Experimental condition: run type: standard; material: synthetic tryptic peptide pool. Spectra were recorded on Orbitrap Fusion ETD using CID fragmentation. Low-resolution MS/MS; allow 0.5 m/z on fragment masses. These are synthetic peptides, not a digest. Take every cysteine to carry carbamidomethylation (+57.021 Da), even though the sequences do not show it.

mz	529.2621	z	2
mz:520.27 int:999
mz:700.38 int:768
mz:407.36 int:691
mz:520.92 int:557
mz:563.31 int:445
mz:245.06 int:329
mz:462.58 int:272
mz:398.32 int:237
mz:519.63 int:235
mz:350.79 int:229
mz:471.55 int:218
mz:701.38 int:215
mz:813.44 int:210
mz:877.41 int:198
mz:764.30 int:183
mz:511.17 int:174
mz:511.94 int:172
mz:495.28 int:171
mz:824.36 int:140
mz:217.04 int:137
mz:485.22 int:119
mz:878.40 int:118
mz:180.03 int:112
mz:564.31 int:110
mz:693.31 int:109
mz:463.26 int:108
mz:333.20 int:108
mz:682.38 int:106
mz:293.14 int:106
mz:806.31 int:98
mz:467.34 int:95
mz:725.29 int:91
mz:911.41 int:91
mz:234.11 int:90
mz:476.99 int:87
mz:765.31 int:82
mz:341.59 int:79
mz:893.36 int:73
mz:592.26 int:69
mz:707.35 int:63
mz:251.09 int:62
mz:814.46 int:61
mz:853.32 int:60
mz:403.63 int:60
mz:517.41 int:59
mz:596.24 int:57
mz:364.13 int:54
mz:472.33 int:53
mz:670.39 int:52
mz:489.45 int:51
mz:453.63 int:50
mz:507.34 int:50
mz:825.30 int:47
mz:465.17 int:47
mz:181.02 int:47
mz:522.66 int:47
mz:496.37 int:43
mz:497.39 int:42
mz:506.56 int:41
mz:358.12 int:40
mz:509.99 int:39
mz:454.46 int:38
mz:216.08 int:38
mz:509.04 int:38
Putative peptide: DEIHTEVSK, 0.99
Theoretical neutral mass: 1056.5088 Da
Intensity explained: 56%
Termini: one end was not made by the enzyme
Fragment matches: 216.08 y2-H2O, 217.04 a2, 234.11 y2, 245.06 b2, 333.20 y3, 350.79 y6++, 358.12 b3, 407.36 y7++, 495.28 b4, 496.37 b4 isotope, 520.27 p-H2O++, 563.31 y5, 564.31 y5 isotope, 596.24 b5, 682.38 y6-H2O, 700.38 y6, 701.38 y6 isotope, 707.35 b6-H2O, 725.29 b6, 806.31 b7-H2O, 813.44 y7, 814.46 y7 isotope, 824.36 b7, 825.30 b7 isotope, 893.36 b8-H2O, 911.41 b8